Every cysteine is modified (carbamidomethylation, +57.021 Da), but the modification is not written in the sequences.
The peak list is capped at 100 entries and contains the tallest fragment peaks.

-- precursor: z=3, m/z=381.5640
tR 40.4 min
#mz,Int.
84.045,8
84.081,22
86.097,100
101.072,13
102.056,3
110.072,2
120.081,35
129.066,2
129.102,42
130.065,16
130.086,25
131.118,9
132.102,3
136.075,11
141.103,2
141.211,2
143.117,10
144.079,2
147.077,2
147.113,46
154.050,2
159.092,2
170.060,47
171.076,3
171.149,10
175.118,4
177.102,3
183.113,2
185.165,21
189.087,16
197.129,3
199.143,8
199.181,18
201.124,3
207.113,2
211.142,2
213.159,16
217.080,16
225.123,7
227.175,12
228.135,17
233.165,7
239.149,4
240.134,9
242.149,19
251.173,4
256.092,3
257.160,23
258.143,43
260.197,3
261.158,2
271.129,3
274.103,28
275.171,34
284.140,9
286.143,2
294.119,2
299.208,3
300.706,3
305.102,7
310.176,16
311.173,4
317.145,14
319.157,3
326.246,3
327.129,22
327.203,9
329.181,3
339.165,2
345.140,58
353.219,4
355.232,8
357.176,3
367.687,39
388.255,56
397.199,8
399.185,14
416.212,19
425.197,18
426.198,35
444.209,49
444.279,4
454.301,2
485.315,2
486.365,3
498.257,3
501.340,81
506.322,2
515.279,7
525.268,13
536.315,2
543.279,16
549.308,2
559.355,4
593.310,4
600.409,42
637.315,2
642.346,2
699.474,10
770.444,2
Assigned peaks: imm(E-H2O) = 84.045, imm(K-NH3) = 84.081, imm(L/I) = 86.097, imm(Q) = 101.072, imm(E) = 102.056, int GA = 129.066, y1-H2O = 129.102, y1-NH3 = 130.086, y1 = 147.113, int VV-CO = 171.149, int VL-CO = 185.165, a2 = 189.087, int VV = 199.143, int LL-CO = 199.181, int VL = 213.159, b2 = 217.080, int LL = 227.175, int GAV = 228.135, int LQ = 242.149, y4²⁺ = 251.173, b3-H2O = 256.092, y2-H2O = 257.160, y2-NH3 = 258.143, b3 = 274.103, y2 = 275.171, y5²⁺ = 300.706, a4 = 317.145, int VLL = 326.246, b4-H2O = 327.129, int GAVV = 327.203, b4 = 345.140, int LLQ = 355.232, int EGAV = 357.176, y3 = 388.255, a5 = 416.212, b5-H2O = 426.198, b5 = 444.209, int VLLQ = 454.301, y4 = 501.340, a6 = 515.279, b6-H2O = 525.268, b6 = 543.279, y5 = 600.409, b7 = 642.346, y6 = 699.474
Leading candidate: SEGAVVVLLQK - confident, 99%
Modifications: none
Calculated monoisotopic mass: 1141.6707 Da
Mass error: -0.4 ppm
Intensity explained: 73%
Taxon: Psylliodes chrysocephalus
Order not fixed by the main ion series: S1-E2

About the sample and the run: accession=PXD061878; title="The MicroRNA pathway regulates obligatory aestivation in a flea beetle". Sample from Psylliodes chrysocephalus. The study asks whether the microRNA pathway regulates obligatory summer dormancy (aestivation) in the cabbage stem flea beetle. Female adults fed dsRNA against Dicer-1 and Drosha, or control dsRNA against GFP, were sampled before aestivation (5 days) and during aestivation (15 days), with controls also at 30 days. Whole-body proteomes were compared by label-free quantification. Experimental condition: material: whole body, adult females (pool of 4). The protease here was trypsin. Instrument: Q Exactive; fragmentation: HCD.